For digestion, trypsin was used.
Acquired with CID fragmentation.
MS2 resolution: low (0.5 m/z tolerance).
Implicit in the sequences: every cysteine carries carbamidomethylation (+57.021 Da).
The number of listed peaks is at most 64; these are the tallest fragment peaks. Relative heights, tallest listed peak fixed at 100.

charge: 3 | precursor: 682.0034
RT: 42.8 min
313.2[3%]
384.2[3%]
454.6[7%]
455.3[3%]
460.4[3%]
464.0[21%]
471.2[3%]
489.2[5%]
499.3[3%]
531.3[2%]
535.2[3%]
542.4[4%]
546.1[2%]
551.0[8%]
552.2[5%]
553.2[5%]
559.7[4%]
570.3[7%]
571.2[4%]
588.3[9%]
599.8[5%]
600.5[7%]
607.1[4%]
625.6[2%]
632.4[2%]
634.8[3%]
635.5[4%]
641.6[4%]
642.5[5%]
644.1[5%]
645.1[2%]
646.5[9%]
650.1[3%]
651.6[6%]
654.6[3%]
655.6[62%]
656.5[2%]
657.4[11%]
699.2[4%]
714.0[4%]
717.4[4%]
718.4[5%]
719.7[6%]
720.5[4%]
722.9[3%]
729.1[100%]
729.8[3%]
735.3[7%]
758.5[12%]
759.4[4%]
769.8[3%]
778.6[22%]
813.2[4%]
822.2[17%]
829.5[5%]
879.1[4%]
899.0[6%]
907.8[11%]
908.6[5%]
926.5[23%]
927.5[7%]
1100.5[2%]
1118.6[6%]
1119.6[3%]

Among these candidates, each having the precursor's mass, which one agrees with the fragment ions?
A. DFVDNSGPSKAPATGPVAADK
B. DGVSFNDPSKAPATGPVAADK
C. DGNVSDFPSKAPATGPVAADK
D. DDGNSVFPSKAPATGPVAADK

Answer: D
Matches among the b and y ions: 14 for A, 15 for B, 17 for C and 21 for D.

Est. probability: 99%
Fragment annotation:
729.1  y15²⁺
655.6  y14²⁺
926.5  y10
778.6  y16²⁺
464.0  y10²⁺
822.2  y17²⁺
758.5  y8
657.4  y7
907.8  y19²⁺
646.5  y14-H2O²⁺
588.3  b6
551.0  b11-H2O²⁺
600.5  y6
570.3  b6-H2O
735.3  b7
927.5  y10 M+1
1118.6  b11
489.2  b5
829.5  y9
759.4  y8 M+1
879.1  y18²⁺
1119.6  b11 M+1
471.2  b5-H2O
499.3  y11²⁺
722.9  b15²⁺